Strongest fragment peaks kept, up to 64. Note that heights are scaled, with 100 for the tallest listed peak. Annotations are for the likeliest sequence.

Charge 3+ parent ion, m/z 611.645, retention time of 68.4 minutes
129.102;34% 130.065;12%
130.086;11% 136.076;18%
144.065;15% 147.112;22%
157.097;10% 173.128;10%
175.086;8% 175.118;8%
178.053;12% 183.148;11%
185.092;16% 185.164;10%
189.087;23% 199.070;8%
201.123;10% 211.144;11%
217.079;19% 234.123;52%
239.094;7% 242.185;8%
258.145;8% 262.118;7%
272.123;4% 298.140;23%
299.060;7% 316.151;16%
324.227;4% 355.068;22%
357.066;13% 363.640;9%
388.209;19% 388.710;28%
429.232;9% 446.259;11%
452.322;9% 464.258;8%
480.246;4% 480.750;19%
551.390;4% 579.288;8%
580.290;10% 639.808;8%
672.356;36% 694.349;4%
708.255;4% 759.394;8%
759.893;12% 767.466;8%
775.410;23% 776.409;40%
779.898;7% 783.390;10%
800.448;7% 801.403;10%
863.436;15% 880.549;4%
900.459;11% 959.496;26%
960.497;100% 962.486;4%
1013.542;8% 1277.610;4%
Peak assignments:
y6 672.356
y1-H2O 129.102
b3-H2O 298.140
a2 189.087
y1 147.112
b2 217.079
b3 316.151
y13 2+ isotope 759.893
y4 446.259
y1-NH3 130.086
int IKPL 452.322
b4 429.232
y13 2+ 759.394
y2-H2O 258.145
b7 767.466
b2-H2O 199.070
b8 880.549
int PLL 324.227
b12 2+ 694.349
Interpretation: DTVIKPLLVEPEGLEK with an iron(III) ion in place of three protons (+52.911 Da) (unlocalised)
ID confidence: high
Protein's organism: Homo sapiens
Neutral mass: 1831.913 Da

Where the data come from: The biological material was derived from Homo sapiens. Conditions of this sample: material: depleted plasma; time: baseline; treatment: none (pre-treatment); clinical group: axial spondyloarthritis, responder. Digestion of the proteins employed trypsin. The mass spectrometer was Q Exactive HF.